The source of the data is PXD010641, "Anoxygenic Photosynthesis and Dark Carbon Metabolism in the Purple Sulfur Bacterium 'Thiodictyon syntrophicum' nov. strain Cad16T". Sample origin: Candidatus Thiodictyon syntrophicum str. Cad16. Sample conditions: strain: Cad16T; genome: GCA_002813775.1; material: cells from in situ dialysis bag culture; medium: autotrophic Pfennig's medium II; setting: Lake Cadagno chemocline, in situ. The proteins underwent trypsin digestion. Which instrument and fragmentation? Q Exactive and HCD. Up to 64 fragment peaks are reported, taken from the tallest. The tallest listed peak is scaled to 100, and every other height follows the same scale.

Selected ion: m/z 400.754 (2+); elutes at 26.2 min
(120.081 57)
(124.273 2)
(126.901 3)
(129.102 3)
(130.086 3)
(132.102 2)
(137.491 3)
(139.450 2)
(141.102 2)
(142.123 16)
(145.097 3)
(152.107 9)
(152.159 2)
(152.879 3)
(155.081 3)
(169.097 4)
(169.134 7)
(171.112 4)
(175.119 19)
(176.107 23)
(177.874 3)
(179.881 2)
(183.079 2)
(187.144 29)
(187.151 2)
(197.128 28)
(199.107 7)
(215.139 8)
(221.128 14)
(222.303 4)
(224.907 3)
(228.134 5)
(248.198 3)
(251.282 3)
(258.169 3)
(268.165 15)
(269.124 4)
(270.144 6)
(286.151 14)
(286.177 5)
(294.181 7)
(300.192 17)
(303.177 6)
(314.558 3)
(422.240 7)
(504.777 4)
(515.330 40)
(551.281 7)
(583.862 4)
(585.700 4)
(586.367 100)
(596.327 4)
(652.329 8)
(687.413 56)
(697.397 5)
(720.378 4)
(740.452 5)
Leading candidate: LTALVQR (confidence 99%)
Calculated mass: 799.4916 Da
Share of listed intensity explained: 54%
Bond coverage: 5 of 6
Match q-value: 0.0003
Protein match: peptidylprolyl isomerase (THSYN_19480, A0A2K8UCW5)
Species: Candidatus Thiodictyon
Neutral mass: 799.493 Da
Stretches of unproven order: L4-V5
Explained peaks: 586.37: y5, 687.41: y6, 515.33: y4, 187.14: a2, 197.13: b2-18, 175.12: y1, 268.17: b3-18, 286.15: y2-17, 215.14: b2, 303.18: y2, 286.18: b3, 228.13: int. VQ, 258.17: y4^2